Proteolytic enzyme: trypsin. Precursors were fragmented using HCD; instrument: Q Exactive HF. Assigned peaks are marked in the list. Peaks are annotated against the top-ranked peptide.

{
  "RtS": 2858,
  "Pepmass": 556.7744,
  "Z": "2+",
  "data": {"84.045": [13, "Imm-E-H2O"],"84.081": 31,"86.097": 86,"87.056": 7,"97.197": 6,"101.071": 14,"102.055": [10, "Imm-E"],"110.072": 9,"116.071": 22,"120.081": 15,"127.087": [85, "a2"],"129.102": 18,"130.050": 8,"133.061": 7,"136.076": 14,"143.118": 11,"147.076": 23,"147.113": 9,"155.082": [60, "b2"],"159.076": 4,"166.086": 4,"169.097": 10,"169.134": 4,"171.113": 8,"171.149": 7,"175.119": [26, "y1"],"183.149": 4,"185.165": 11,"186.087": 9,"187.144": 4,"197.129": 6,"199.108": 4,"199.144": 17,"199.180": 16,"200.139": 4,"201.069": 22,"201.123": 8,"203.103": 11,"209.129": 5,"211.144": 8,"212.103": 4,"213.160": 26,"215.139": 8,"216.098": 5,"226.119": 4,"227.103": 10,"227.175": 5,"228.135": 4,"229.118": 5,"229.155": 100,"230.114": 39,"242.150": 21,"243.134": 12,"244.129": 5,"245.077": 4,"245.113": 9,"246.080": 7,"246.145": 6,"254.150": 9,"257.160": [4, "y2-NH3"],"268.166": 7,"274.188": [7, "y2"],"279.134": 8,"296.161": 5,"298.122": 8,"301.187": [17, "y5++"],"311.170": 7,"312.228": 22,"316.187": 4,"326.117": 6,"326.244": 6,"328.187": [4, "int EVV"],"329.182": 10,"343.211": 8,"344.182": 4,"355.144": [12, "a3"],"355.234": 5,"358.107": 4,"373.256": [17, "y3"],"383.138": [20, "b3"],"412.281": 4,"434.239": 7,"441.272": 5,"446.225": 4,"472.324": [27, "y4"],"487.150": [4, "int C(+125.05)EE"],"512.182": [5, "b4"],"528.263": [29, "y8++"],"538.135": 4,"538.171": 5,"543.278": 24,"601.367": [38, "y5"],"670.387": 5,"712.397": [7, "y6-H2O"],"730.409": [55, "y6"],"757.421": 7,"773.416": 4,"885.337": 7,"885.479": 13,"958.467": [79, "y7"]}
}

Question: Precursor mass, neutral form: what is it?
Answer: 1111.534 Da, from (m/z − 1.00728) × 2.

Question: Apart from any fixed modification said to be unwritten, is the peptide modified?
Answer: Yes, N-ethylmaleimide on C3.

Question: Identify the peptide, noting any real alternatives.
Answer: GPC(+125.05)EEVVVR - 0.99

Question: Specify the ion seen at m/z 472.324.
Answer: At m/z 472.324: y4, corresponding to the last 4 residues (VVVR), charge 1+.

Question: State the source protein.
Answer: Calponin-homology (CH) domain-containing protein (fln-1, U4PBJ9), residues 2212 to 2220.